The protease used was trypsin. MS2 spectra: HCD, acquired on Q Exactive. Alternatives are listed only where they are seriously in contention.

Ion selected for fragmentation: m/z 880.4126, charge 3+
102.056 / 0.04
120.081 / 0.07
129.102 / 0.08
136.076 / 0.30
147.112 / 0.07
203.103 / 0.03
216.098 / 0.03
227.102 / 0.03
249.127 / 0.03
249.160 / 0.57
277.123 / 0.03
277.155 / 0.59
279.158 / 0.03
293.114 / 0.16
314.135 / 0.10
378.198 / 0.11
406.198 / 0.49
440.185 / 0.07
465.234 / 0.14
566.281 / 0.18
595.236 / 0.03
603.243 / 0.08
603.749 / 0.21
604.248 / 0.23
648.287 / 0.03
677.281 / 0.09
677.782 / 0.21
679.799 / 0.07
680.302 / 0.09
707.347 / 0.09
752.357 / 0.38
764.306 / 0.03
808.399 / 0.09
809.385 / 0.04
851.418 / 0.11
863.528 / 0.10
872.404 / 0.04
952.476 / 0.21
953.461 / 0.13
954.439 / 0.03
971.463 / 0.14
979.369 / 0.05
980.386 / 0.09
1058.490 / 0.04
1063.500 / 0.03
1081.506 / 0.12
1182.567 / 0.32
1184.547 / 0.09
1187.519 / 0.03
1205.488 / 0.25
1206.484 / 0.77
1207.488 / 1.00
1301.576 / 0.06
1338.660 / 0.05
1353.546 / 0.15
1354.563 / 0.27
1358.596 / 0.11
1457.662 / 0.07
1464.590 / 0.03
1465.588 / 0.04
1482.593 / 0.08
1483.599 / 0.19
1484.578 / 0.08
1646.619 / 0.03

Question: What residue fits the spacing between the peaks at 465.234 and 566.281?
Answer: Between the peaks lies a gap of 101.047, matching threonine (T), for which the residue mass is 101.048.

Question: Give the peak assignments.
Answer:
mz,ion
147.11,y1 +K
378.20,y4 +GSS
465.23,y5 +S
566.28,y6 +T
752.36,y7 +W
851.42,y8 +V
952.48,y9 +T
1081.51,y10 +E
1182.57,y11 +T
1338.66,y13 +GV
707.35,b6
808.40,b7 +T
971.46,b8 +Y
1058.49,b9 +S
1301.58,b11 +QD
1358.60,b12 +G
679.80,b12++
1457.66,b13 +V
129.10,y1-H2O
1063.50,y10-H2O
953.46,b8-H2O
954.44,b8-NH3
102.06,imm E
136.08,imm Y
680.30,b12++ isotope

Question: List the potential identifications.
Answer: VVEHNQTYSQDGVTETVWTSGSSK (confidence 99%)

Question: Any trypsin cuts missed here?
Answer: None were missed.

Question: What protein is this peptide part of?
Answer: Thymopoietin (TMPO, A0A8V0YQB2, Gallus gallus), residues 204 to 227; it is shared, with other genes numbering 1.